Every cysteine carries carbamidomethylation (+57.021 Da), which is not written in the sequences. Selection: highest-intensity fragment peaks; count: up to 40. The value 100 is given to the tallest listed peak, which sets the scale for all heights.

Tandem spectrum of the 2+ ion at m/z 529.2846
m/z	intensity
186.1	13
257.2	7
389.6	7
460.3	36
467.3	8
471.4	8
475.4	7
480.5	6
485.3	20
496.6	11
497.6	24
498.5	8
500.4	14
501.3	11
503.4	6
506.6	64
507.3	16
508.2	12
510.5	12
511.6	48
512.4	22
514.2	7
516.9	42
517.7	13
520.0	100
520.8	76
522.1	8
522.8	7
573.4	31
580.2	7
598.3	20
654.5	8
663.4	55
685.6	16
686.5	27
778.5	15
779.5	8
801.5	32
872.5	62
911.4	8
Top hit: GQADLLNQAK
Assignment confidence: very strong
PTMs: none
Molecular formula: C44H76N14O16
Bond coverage: 6 of 9
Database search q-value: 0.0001
Protein: Phosphoinositide phospholipase C (CGI_10013004, K1PZR1)
Position in protein: 1025-1034
Organism: Magallana gigas
Measured neutral mass: 1056.555 Da
Peak identities:
| m/z | ion |
|---|---|
| 460.3 | y4 |
| 573.4 | y5 |
| 686.5 | y6 |
| 801.5 | y7 |
| 872.5 | y8 |
| 186.1 | b2 |
| 257.2 | b3 |
| 485.3 | b5 |
| 598.3 | b6 |
| 911.4 | b9 |
| 467.3 | b5-H2O |
| 520.0 | parent-H2O 2+ |

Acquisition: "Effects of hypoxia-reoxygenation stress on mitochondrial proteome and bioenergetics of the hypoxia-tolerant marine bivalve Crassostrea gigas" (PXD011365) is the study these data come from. Taxonomy: Magallana gigas. Sample conditions: material: gill mitochondria; extract: phosphoprotein-enriched mitochondrial proteins. Proteins were digested with trypsin. Fragmentation by CID. Fragment m/z values are accurate only to about 0.5.